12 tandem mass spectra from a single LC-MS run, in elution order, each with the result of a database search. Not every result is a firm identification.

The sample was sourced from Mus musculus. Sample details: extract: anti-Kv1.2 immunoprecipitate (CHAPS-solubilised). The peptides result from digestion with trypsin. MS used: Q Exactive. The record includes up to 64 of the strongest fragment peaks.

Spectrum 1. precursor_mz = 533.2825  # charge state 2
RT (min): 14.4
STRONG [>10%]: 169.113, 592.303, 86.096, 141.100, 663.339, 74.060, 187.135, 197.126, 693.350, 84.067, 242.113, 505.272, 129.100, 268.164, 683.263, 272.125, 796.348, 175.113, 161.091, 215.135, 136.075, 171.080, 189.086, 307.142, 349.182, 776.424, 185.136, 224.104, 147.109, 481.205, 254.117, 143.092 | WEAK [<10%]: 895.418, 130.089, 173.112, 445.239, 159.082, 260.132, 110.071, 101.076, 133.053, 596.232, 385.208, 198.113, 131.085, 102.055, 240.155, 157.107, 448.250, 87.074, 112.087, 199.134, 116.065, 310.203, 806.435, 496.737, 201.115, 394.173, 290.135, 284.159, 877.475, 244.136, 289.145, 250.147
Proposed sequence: TSTLASGVSSR
Reliability: 75%
What each peak is: a1 = 74.060, imm L/I = 86.096, imm R-NH3 = 112.087, y1-H2O = 157.107, a2 = 161.091, b2 = 189.086, b3-H2O = 272.125, b3 = 290.135, y3 = 349.182, b4-H2O = 385.208, y4 = 448.250, y5 = 505.272, y6 = 592.303, y7 = 663.339, y8 = 776.424, y9 = 877.475

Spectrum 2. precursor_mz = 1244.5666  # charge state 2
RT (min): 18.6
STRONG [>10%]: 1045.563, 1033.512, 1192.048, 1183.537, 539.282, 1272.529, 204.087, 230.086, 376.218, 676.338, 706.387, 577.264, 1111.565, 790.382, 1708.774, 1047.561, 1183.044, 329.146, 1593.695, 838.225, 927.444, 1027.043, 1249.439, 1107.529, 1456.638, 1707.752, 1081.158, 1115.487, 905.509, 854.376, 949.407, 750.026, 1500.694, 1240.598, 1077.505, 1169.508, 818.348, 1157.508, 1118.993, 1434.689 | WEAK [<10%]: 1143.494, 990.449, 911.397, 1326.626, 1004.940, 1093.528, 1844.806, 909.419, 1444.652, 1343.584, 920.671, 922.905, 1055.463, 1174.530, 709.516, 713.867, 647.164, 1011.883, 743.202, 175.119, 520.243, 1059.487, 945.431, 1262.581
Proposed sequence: EGNVFSC[Carbamidomethyl]SVMHEALHNHYTQK
Reliability: 90%
Modifications: carbamidomethylation on C7
Error: +5.1 ppm
Peptide ends: one end was not made by the enzyme
What each peak is: y3 = 376.218, y4 = 539.282, y5 = 676.338, y6 = 790.382, y7-H2O = 909.419, y7 = 927.444, y9 = 1111.565, y10 = 1240.598

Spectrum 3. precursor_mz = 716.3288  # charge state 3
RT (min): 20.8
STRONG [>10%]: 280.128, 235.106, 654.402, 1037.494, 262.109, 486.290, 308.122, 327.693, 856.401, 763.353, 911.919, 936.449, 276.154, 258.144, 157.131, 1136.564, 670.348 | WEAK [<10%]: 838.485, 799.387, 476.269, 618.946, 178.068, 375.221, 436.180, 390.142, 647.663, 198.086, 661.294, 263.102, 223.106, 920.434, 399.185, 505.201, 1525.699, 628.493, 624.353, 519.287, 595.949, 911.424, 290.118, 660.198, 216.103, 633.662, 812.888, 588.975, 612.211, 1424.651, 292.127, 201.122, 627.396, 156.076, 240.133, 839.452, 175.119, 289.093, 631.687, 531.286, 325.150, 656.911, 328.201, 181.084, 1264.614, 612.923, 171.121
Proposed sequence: [Carbamidomethyl]-SYQSVTC[Carbamidomethyl]QVTHEGHTVEK
Reliability: 65%
What each peak is: int(VT) = 201.122, y2-H2O = 258.144, y2 = 276.154, a2 = 280.128, int(C[Carbamidomethyl]Q) = 289.093, int(YQ) = 292.127, b2 = 308.122, y3 = 375.221, int(TC[Carbamidomethyl]Q) = 390.142, b3 = 436.180, y4 = 476.269, b4-H2O = 505.201, y6 = 670.348, y13 2+ = 763.353, y7 = 799.387, y14 2+ = 812.888, y15 2+ = 856.401, y16-H2O 2+ = 911.424, y16-NH3 2+ = 911.919, y16 2+ = 920.434, y8 = 936.449, y9 = 1037.494, y10 = 1136.564, y11 = 1264.614, y12 = 1424.651, y13 = 1525.699

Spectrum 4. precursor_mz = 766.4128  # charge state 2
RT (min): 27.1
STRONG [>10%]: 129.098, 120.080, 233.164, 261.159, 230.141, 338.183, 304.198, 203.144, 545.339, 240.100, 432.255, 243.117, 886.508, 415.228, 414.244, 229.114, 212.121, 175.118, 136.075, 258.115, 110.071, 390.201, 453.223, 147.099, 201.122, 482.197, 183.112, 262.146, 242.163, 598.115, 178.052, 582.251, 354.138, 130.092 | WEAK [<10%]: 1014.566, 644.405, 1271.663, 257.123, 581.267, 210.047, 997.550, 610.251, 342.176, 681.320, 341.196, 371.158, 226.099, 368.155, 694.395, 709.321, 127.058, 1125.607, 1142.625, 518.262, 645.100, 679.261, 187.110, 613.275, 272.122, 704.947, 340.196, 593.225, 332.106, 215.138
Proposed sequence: FLEQQNQVLRT[Formyl]K
Reliability: 55%
Could also be: FLEQQNQVLRTK[Formyl], probability 35%
Same sequence; the site is what is uncertain.
Source protein: Keratin, type II cytoskeletal 2 epidermal (Krt2, Q3TTY5)
Taxon: Mus musculus
What each peak is, assuming the first: imm F = 120.080, a2 = 233.164, b2 = 261.159, int(NQV) = 342.176, b3 = 390.201, y3-H2O = 414.244, y3-NH3 = 415.228, y3 = 432.255, b4 = 518.262, y4 = 545.339, y5 = 644.405, y7 = 886.508, y8 = 1014.566, y9-NH3 = 1125.607, y9 = 1142.625, y10 = 1271.663

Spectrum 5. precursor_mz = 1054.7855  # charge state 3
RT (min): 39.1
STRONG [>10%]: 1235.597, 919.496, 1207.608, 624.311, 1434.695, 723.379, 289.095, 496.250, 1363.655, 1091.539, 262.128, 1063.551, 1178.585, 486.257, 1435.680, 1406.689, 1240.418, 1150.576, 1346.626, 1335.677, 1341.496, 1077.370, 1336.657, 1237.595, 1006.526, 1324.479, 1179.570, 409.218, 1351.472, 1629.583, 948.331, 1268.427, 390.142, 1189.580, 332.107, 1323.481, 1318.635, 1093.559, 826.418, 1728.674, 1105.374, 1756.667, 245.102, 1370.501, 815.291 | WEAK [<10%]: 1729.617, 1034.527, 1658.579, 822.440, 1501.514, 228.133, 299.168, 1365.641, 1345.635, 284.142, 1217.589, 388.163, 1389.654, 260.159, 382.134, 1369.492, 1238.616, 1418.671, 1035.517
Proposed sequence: SDEYNSHDEYTC[Carbamidomethyl]QVAQGS[Formyl]GSPVVQSFSR
Reliability: 50%
Could also be: SDEYNSHDEYTC[Carbamidomethyl]QVAQGSGS[Formyl]PVVQSFSR, probability 35%
Same sequence; the site is what is uncertain.
What each peak is, assuming the first: int(QV) = 228.133, int(C[Carbamidomethyl]Q) = 289.095, int(QVA) = 299.168, b3 = 332.107, int(HDE) = 382.134, int(C[Carbamidomethyl]QV) = 388.163, int(TC[Carbamidomethyl]Q) = 390.142, y3 = 409.218, y4 = 496.250, y5 = 624.311, y6 = 723.379, b13 2+ = 815.291, y7 = 822.440, y8 = 919.496, b8 = 948.331, y9 = 1006.526, y10 = 1063.551, b9 = 1077.370, y11 = 1178.585, y12-H2O = 1217.589, y12 = 1235.597, b10 = 1240.418, b11-H2O = 1323.481, b11-NH3 = 1324.479, b11 = 1341.496, y13-H2O = 1345.635, y13-NH3 = 1346.626, y13 = 1363.655, y14 = 1434.695, b12 = 1501.514, b13 = 1629.583

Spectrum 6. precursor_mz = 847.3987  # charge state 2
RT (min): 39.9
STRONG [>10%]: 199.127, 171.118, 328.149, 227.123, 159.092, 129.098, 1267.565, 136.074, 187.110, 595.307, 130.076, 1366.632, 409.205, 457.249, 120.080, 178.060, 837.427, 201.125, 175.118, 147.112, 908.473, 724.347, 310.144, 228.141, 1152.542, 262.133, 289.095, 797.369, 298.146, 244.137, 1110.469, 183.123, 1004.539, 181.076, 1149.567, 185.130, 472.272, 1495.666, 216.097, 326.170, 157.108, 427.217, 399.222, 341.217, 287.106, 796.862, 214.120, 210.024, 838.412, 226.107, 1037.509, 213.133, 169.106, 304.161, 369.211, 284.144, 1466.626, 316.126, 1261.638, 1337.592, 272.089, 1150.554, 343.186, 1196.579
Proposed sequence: TPEVDDEALEK[Carboxymethyl]FDK
Reliability: 75%
What each peak is: imm F = 120.080, y1 = 147.112, int(PEV) = 326.170, b3 = 328.149, a4 = 399.222, y3 = 409.205, b4 = 427.217, y4 = 595.307, y5 = 724.347, y13 2+ = 796.862, y13 2+ M+1 = 797.369, y6 = 837.427, y7 = 908.473, y8 = 1037.509, y9 = 1152.542, y10 = 1267.565, y11 = 1366.632, y12 = 1495.666

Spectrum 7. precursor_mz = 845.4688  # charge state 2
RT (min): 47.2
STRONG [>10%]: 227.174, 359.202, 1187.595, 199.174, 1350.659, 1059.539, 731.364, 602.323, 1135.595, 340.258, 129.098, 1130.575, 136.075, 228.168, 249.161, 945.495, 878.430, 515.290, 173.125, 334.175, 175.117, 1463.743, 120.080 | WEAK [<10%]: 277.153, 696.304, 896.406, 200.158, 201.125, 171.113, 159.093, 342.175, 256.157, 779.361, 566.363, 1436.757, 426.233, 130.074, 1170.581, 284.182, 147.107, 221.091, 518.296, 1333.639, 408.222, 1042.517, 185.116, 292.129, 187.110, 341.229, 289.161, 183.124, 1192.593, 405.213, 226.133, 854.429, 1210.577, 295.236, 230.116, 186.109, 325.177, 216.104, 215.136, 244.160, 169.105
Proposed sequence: none found

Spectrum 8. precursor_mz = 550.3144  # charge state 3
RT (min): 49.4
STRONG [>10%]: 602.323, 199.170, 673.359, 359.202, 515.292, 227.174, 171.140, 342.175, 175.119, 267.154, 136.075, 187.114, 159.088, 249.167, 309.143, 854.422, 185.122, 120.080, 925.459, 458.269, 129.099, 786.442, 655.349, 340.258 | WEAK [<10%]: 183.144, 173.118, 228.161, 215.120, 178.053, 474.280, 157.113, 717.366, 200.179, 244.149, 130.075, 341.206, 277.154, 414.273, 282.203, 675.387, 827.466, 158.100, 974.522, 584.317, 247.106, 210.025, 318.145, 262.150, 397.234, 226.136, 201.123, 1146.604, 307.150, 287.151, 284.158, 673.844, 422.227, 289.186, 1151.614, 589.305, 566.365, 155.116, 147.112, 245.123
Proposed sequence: LLIYTASTLASGVPSR
Reliability: 75%
What each peak is: imm Y = 136.075, y1 = 175.119, b2 = 227.174, y2-NH3 = 245.123, y2 = 262.150, int(IY) = 277.154, int(VPS) = 284.158, b3 = 340.258, y3-NH3 = 342.175, y3 = 359.202, y4 = 458.269, y5 = 515.292, y6-H2O = 584.317, y6 = 602.323, y7 = 673.359, y8 = 786.442, y10 = 974.522, y12 = 1146.604

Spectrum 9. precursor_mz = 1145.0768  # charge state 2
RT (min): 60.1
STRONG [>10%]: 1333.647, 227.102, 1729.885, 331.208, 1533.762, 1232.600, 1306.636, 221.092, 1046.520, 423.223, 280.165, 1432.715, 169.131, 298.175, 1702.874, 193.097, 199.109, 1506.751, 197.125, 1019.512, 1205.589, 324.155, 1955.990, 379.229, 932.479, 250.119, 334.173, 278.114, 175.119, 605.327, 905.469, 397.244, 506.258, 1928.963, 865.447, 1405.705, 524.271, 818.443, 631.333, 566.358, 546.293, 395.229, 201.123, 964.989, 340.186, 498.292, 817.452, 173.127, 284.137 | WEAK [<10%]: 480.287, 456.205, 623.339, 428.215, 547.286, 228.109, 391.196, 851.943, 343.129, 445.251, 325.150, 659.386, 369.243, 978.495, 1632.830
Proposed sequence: GYLPEPVTVTWNS[Formyl]GTLTNGVR
Reliability: 85%
Modifications: formylation on S13
Error: -2.0 ppm
What each peak is: int(VT-CO) = 173.127, y1 = 175.119, a2 = 193.097, int(PE-CO) = 199.109, int(VT) = 201.123, b2 = 221.092, int(PE) = 227.102, int(PVT-H2O) = 280.165, int(PVT) = 298.175, int(PEP) = 324.155, y3 = 331.208, b3 = 334.173, int(LPE) = 340.186, int(PVTV) = 397.244, int(PEPV) = 423.223, y4 = 445.251, int(PVTVT) = 498.292, int(PEPVT) = 524.271, y5 = 546.293, int(PEPVTV) = 623.339, y6 = 659.386, y8 = 817.452, y16 2+ = 865.447, y9 = 932.479, y18 2+ = 978.495, y10 = 1046.520, y11 = 1232.600, y12 = 1333.647, y13 = 1432.715, y14 = 1533.762, y15 = 1632.830, y16 = 1729.885, y18 = 1955.990

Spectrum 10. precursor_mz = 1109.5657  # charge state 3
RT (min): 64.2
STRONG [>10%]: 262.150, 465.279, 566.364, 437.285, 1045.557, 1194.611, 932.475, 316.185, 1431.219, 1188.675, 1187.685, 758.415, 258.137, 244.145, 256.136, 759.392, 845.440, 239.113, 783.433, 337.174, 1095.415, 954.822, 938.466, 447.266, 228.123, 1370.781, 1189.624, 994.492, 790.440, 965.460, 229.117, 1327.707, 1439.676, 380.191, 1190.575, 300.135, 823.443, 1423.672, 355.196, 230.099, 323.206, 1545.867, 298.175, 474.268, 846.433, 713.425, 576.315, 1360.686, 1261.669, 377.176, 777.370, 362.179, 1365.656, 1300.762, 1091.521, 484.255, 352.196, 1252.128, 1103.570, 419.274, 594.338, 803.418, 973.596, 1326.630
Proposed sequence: IITHPNFNGNTLDNDIM[Oxidation]LIKLSSPATLNSR picked at isotope +1
Reliability: 65%
Could also be: IITHPNFN[Deamidated]GNTLDNDIM[Oxidation]LIKLSSPATLNSR, probability 20%
Source protein: Trypsin (P00761)
Taxon: Sus scrofa
What each peak is, assuming the first: y2 = 262.150, int(ITH) = 352.196, a4 = 437.285, b4-H2O = 447.266, b4 = 465.279, y7 = 758.415, b7 = 823.443, y8 = 845.440, y9 = 932.475, y10 = 1045.557, b10-NH3 = 1091.521, precursor-NH3 3+ = 1103.570, y23 2+ = 1252.128, y26 2+ = 1431.219

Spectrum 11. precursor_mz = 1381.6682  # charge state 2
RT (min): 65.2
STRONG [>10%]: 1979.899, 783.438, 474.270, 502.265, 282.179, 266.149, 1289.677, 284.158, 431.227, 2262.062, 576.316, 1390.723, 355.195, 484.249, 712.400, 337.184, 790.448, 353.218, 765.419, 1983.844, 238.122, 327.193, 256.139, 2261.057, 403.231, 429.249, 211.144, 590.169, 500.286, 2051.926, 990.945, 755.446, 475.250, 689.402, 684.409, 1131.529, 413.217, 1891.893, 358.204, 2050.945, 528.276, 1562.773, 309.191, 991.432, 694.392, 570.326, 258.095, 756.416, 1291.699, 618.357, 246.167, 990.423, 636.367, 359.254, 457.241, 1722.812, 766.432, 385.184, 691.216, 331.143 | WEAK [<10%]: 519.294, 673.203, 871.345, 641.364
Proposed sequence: APSVFPLAPC[Carbamidomethyl]C[Carbamidomethyl]GDTPS[Formyl]STVTLGC[Carbamidomethyl]LVK
Reliability: 15%
Could also be: APSVFPLAPC[Carbamidomethyl]C[Carbamidomethyl]GDTPSS[Formyl]TVTLGC[Carbamidomethyl]LVK, probability 15%; APSVFPLAPC[Carbamidomethyl]C[Carbamidomethyl]GDTPSST[Formyl]VTLGC[Carbamidomethyl]LVK, probability 10%
Same sequence; the site is what is uncertain.
What each peak is, assuming the first: int(PL) = 211.144, int(PSV-H2O) = 266.149, int(PLA) = 282.179, int(PSV) = 284.158, int(LGC[Carbamidomethyl]) = 331.143, b4-H2O = 337.184, b4 = 355.195, int(FPLA) = 429.249, int(PSVF) = 431.227, a5 = 474.270, b5-H2O = 484.249, b5 = 502.265, y4 = 519.294, y5 = 576.316, int(PC[Carbamidomethyl]C[Carbamidomethyl]GD) = 590.169, int(PSVFPL) = 641.364, a7 = 684.409, y6 = 689.402, int(PC[Carbamidomethyl]C[Carbamidomethyl]GDT) = 691.216, b7-H2O = 694.392, b7 = 712.400, a8 = 755.446, b8-H2O = 765.419, b8 = 783.438, y7 = 790.448, y12 = 1289.677, y13 = 1390.723, y15 = 1562.773, y16 = 1722.812, y18 = 1979.899, y21 = 2261.057, y21 M+1 = 2262.062

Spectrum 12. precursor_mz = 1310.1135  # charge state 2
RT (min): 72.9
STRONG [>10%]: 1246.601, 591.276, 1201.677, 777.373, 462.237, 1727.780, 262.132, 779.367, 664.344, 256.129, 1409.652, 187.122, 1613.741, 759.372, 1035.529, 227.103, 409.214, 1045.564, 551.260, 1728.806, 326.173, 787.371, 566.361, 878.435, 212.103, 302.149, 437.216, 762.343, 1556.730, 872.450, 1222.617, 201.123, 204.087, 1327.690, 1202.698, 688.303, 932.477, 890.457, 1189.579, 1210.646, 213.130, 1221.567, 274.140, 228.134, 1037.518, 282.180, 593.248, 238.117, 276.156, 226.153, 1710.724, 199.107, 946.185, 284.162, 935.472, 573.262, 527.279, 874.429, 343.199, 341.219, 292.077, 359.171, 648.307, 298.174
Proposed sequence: SVSLTC[Carbamidomethyl]MINGFYPSD[Carbamidomethyl]ISVEWEK
Reliability: 70%
What each peak is: b3-H2O = 256.129, b3 = 274.140, y2 = 276.156, y3 = 462.237, y4-H2O = 573.262, y4 = 591.276, b6 = 648.307, y6-H2O = 759.372, y6 = 777.373, y7-H2O = 872.450, b8-H2O = 874.429, y7 = 890.457, y10 = 1246.601, y11 = 1409.652, y12 = 1556.730, y13 = 1613.741, y14 = 1727.780